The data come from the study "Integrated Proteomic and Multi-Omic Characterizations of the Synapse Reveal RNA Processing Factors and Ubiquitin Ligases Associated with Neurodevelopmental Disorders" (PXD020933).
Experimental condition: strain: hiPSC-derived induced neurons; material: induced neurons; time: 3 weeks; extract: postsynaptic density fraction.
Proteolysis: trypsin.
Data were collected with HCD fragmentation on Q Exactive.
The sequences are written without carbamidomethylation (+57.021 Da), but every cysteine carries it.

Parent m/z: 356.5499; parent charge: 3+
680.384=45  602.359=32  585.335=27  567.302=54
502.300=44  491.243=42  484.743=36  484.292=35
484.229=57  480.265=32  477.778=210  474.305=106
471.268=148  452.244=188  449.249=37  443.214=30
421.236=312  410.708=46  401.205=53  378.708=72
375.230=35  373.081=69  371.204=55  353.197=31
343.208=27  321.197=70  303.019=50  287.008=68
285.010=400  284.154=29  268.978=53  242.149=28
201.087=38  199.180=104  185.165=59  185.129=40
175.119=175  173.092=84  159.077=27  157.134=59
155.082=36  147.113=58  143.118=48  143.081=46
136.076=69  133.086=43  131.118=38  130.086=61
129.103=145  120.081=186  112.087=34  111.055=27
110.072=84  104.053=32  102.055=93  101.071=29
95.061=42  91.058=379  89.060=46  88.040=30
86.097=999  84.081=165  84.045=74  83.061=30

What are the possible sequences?
LLVRDPAQR 95%

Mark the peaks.
84.045 = immonium Q-NH3, 86.097 = immonium L/I, 88.040 = immonium D, 101.071 = immonium Q, 112.087 = immonium R-NH3, 175.119 = y1, 199.180 = a2, 371.204 = int VRD, 421.236 = y7 2+, 471.268 = y4, 477.778 = y8 2+

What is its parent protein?
Serine/threonine-protein kinase PAK 4 (PAK4, O96013, Homo sapiens), residues 552 to 560; number of other genes with the same peptide: 1.